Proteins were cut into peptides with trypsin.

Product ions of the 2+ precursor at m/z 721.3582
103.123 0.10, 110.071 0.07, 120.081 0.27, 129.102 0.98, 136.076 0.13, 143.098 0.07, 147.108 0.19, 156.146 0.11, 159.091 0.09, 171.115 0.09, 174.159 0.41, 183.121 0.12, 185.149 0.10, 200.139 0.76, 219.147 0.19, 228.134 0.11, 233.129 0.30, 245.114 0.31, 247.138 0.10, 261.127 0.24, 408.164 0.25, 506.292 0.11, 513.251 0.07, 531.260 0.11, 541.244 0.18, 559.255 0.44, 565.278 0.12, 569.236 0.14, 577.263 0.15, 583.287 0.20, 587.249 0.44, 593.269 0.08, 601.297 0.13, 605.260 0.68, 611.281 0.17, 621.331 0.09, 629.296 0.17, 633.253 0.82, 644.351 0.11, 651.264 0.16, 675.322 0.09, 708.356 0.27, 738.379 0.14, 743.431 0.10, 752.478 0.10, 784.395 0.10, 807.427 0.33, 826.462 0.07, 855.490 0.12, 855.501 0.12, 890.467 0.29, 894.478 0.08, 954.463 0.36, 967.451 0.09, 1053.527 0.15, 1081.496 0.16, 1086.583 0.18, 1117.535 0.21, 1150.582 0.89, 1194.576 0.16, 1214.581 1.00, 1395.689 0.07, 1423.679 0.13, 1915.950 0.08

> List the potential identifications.
1. NIPYM[+15.9949]VSDVM[+15.9949]IK, probability 0.99

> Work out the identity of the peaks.
m/z 129.102: y1-H2O
m/z 136.076: imm(Y)
m/z 200.139: a2
m/z 228.134: b2
m/z 506.292: y4
m/z 621.331: y5
m/z 708.356: y6
m/z 743.431: y7-CH4SO
m/z 807.427: y7
m/z 890.467: y8-CH4SO
m/z 954.463: y8
m/z 1053.527: y9-CH4SO
m/z 1117.535: y9
m/z 1150.582: y10-CH4SO
m/z 1214.581: y10

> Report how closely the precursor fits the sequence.
Expected m/z 721.3569; deviation +1.8 ppm.